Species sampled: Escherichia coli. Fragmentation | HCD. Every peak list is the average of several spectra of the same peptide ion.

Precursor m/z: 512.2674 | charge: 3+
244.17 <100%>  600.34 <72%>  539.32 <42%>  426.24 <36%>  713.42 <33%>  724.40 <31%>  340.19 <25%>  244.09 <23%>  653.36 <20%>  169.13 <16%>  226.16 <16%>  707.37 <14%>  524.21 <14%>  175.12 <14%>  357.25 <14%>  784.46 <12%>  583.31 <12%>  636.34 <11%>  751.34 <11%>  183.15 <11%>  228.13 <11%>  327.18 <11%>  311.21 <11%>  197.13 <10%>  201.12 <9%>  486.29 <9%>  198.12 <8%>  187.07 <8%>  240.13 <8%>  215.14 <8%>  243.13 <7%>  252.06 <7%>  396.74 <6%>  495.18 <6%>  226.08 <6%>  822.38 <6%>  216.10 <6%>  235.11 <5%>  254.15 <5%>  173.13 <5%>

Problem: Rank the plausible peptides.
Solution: S[+79.9663]KLDLNALNELPK, probability 99%

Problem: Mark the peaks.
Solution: y2 +PK 244.17 | y3 +L 357.25 | y4 +E 486.29 | y5 +N 600.34 | y6 +L 713.42 | y7 +A 784.46 | b4 524.21 | b6 +LN 751.34 | b7 +A 822.38 | y2-H2O 226.16 | y5-NH3 583.31 | b2-H3PO4 198.12 | b3-H3PO4 311.21 | b4-H3PO4 426.24 | b5-H3PO4 539.32 | b6-H3PO4 653.36 | b6-H3PO4^2 327.18 | b7-H3PO4 724.40 | int EL-CO 215.14 | int NE-CO 216.10 | int NE-H2O 226.08 | int LN 228.13 | int EL 243.13 | int NE 244.09 | int ELP 340.19

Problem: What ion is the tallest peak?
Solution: Peak at m/z 244.17, assigned y2: the last 2 residues (PK), charge 1+.

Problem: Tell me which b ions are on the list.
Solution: b4, b6 and b7.